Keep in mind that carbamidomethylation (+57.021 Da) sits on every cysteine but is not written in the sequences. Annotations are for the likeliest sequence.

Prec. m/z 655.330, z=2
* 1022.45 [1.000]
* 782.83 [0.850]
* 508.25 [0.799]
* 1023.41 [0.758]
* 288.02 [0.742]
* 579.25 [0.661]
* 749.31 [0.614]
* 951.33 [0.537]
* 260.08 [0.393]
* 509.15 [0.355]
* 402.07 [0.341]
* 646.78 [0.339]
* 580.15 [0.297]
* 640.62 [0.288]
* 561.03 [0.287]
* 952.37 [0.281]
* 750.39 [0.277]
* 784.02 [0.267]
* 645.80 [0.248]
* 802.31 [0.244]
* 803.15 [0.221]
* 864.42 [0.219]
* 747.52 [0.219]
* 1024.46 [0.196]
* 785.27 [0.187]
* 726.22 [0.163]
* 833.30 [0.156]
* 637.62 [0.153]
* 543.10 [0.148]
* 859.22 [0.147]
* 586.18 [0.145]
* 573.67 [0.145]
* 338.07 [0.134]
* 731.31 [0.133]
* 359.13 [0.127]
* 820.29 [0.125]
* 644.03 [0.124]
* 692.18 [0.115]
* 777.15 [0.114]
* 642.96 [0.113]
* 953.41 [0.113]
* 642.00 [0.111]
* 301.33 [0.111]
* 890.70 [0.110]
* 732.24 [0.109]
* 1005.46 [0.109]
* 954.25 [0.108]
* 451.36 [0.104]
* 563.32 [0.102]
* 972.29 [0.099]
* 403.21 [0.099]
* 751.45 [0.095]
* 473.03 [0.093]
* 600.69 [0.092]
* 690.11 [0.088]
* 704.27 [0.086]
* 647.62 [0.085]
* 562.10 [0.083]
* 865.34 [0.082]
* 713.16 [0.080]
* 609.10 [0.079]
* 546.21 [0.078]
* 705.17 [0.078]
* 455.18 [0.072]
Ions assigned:
  338.07 y2 +YR
  508.25 y4 +GL
  579.25 y5 +A
  749.31 y7 +GL
  864.42 y8 +D
  951.33 y9 +S
  1022.45 y10 +A
  288.02 b2 +TW
  359.13 b3 +A
  561.03 b5 +SD
  731.31 b7 +GL
  802.31 b8 +A
  1005.46 y10-NH3
  543.10 b5-H2O
  713.16 b7-H2O
  260.08 a2
  509.15 y4+i
  562.10 b5+i
  580.15 y5+i
  750.39 y7+i
  865.34 y8+i
  952.37 y9+i
  1023.41 y10+i
What it could be: {"TWASDGLAGLYR": 0.75, "TWASDGIAGLYR": 0.20}
The I/L forms fit the peaks equally well.
Observed mass: 1308.645 Da

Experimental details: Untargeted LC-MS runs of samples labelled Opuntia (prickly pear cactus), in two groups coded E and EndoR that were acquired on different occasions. Proteins were digested with trypsin. For these spectra the fragmentation method was CID. Fragment m/z values are accurate only to about 0.5.